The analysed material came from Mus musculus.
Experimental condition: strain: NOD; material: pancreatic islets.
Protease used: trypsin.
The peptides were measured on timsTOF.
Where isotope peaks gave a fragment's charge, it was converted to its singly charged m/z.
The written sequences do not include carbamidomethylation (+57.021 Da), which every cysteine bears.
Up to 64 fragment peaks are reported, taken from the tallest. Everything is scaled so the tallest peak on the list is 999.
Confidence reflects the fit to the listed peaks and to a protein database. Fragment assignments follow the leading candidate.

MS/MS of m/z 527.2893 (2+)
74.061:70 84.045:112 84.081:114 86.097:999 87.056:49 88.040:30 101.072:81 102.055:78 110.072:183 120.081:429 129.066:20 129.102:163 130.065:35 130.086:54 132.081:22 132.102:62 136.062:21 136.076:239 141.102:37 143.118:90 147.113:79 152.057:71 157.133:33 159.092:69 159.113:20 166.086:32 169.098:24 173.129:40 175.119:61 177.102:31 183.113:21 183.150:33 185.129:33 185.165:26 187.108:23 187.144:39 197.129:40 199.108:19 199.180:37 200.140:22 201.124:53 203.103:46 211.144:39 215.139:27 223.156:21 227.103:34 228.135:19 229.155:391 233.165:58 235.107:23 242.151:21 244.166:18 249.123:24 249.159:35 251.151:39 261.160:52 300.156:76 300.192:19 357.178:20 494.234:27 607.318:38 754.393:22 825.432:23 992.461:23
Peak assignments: 132.102 [y1 +L] | 229.155 [y2 +P] | 300.192 [y3 +A] | 251.151 [b2 +HL] | 494.234 [b4 +QD] | 607.318 [b5 +L] | 754.393 [b6 +F] | 825.432 [b7 +A] | 211.144 [y2-H2O] | 223.156 [a2] | 141.102 [internal-AP-CO] | 169.098 [internal-AP] | 233.165 [internal-LF-CO] | 242.151 [internal-LQ] | 261.160 [internal-LF] | 357.178 [internal-LQD] | 84.045 [imm. Q-NH3] | 86.097 [imm. L/I] | 88.040 [imm. D] | 101.072 [imm. Q] | 110.072 [imm. H] | 120.081 [imm. F]
Putative IDs:
* HLQDLFAPL, firm
Formula: C50H76N12O13
Calculated monoisotopic mass: 1052.5655 Da
Precursor error: -1.4 ppm
Share of listed intensity explained: 57%
Bond coverage: 6 of 8
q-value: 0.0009
Organism: Mus musculus
Neutral mass: 1052.564 Da